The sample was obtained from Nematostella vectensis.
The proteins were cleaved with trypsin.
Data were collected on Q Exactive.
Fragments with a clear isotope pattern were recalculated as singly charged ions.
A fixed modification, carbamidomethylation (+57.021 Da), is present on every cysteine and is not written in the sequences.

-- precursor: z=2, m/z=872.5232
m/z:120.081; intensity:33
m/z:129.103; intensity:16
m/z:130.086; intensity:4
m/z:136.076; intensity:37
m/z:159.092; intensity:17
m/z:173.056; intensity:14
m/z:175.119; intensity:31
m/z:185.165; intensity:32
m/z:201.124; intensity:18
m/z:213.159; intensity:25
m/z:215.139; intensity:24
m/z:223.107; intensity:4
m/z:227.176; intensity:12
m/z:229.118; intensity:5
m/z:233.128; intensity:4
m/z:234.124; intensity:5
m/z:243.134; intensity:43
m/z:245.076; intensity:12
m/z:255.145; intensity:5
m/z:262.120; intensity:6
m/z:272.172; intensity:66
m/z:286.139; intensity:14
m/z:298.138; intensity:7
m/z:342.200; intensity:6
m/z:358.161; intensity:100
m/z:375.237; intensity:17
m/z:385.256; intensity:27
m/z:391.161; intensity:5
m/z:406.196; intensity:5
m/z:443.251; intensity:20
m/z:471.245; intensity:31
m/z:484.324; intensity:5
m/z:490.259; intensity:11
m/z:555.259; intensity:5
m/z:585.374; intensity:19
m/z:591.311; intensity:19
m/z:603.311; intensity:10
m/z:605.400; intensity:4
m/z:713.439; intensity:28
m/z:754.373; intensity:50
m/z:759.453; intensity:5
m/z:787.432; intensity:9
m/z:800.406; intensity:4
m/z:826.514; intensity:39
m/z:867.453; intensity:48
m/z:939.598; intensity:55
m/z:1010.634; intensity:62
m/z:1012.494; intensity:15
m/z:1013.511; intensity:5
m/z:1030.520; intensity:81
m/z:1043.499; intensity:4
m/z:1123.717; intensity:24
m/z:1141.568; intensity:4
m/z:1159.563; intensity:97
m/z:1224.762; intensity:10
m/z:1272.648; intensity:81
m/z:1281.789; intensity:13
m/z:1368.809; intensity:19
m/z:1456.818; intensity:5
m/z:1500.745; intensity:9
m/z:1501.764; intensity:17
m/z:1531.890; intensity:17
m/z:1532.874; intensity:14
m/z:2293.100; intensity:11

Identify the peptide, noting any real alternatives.
1. IVYSGTLALLQTVLPR (high, 99%)

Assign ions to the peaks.
175.119	y1
272.172	y2
385.256	y3
484.324	y4
585.374	y5
826.514	y7
939.598	y8
1010.634	y9
1123.717	y10
1224.762	y11
1281.789	y12
1368.809	y13
1531.890	y14
213.159	b2
255.145	y2-17
603.311	b6-18
787.432	b8-18
185.165	a2
136.076	immonium Y

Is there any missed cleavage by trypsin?
Zero missed sites.

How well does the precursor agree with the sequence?
A theoretical m/z of 872.5220 puts the error at +1.4 ppm.